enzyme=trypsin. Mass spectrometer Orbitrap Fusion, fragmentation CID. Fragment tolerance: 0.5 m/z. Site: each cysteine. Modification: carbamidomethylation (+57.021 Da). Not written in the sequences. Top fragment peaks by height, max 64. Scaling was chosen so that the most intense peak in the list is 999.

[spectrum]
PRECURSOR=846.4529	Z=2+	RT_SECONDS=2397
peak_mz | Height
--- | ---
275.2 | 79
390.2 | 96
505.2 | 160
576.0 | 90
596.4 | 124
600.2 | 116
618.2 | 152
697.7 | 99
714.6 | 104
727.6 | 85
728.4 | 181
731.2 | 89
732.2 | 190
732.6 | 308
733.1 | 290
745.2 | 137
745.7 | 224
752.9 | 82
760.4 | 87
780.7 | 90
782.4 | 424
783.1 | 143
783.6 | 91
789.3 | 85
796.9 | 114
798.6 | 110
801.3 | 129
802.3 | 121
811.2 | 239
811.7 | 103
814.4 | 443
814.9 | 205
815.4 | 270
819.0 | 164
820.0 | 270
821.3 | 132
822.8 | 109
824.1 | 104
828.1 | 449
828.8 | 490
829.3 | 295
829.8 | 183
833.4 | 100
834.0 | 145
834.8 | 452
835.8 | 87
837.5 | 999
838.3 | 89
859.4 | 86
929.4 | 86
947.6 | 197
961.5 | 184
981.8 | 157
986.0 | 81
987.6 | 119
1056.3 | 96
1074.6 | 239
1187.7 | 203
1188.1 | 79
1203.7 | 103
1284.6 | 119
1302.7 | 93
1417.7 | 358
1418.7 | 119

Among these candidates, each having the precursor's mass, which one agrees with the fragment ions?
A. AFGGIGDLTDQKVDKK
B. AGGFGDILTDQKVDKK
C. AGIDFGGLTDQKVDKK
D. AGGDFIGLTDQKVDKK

Which one? B, AGGFGDILTDQKVDKK. Counting the matched b and y ions gives 12 for A, 15 for B, 13 for C and 13 for D.

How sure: high, 99%
Marked peaks: 837.5 precursor-H2O++; 814.4 b9-H2O; 782.4 y14++; 1417.7 b14; 811.2 y15++; 1074.6 y9; 1187.7 y10; 961.5 y8; 728.4 y6-NH3; 505.2 b6; 618.2 b7; 1418.7 b14 isotope; 600.2 b7-H2O; 1203.7 b12; 390.2 b5 or y3; 1302.7 y11 or b13; 929.4 b10-H2O; 275.2 y2